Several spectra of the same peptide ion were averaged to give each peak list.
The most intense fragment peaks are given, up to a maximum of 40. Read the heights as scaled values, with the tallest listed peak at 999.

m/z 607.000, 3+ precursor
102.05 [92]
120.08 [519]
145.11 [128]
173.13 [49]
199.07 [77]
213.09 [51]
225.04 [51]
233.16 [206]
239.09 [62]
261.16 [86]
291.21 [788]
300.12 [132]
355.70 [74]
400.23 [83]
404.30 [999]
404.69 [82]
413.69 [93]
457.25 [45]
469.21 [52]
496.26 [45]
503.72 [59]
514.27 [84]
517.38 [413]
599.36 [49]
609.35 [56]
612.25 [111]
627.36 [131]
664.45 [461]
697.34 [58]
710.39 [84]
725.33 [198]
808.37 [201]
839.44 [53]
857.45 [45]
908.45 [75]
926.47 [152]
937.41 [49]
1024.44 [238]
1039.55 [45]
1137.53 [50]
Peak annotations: y1 +K(+144.10) at 291.21; y2 +L at 404.30; y3 +I at 517.38; y4 +F at 664.45; b5 at 612.25; b6 +L at 725.33; b3-H3PO4 at 400.23; b4-H3PO4 at 457.25; b5-H3PO4 at 514.27; b6-H3PO4 at 627.36; b7-H2O at 808.37; b8-H3PO4 at 857.45; b8-H2O at 937.41; b9-H2O at 1024.44; b10-H2O at 1137.53; a6 at 697.34; internal LF-CO at 233.16; internal LF at 261.16; Imm-E at 102.05; Imm-F at 120.08; whole tag at 145.11
Proposed sequence: (+144.10)-VS(+79.97)SGGLTESLFILK(+144.10) - possible or (+144.10)-VSS(+79.97)GGLTESLFILK(+144.10) - possible
Positional isomers that this scan does not fully resolve.
Protein: DENN domain-containing protein 1B (Dennd1b, Q3U1T9); Location: 631-644

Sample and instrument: This one is from Mus musculus. Fragmentation used: HCD.